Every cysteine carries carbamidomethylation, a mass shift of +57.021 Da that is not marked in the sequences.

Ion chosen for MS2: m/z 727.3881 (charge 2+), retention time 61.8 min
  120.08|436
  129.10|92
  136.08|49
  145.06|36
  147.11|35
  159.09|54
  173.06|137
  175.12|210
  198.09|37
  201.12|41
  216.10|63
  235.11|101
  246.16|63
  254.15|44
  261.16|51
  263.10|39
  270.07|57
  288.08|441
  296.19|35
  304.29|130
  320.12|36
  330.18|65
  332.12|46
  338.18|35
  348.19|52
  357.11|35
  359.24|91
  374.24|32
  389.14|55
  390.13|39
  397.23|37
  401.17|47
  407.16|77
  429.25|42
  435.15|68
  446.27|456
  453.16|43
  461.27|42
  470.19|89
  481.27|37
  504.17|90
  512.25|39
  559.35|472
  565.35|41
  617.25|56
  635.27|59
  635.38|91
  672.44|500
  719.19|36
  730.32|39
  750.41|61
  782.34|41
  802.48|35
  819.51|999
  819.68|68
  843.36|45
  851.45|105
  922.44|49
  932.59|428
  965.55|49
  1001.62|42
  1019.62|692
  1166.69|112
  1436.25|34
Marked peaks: y7 819.51; y9 1019.62; y6 672.44; y5 559.35; y4 446.27; b3 288.08; F immonium 120.08; y8 932.59; y1 175.12; b2 173.06; y10 1166.69; internal FS 235.11; y3 359.24; b5-H2O 504.17; a4 407.16; b4 435.15; y2 246.16; b6 635.27; b3-H2O 270.07; b6-H2O 617.25; internal FSL 348.19; internal LF 261.16; y9-H2O 1001.62; y4-NH3 429.25; b7 782.34; internal SL 201.12; internal DF 263.10; internal GDF 320.12; a2 145.06; y7-NH3 802.48; internal LFL 374.24
Potential peptides:
- DGDFSLFLISLAR (0.99)
PTMs: none | Elemental formula: C67H104N16O20 | Monoisotopic mass: 1452.7613 Da | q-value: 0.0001 | Protein: HEAT repeat-containing protein (TGGT1_295040, A0A125YVL7) | Protein positions: 45-57 | Precursor neutral mass: 1452.762 Da | Stretches of unproven order: D1-G2

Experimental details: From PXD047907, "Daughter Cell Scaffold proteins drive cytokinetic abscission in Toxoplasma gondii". This sample is of Toxoplasma gondii GT1 origin. The sample: material: tachyzoites. Protease for the digest: trypsin. Recorded on Q Exactive.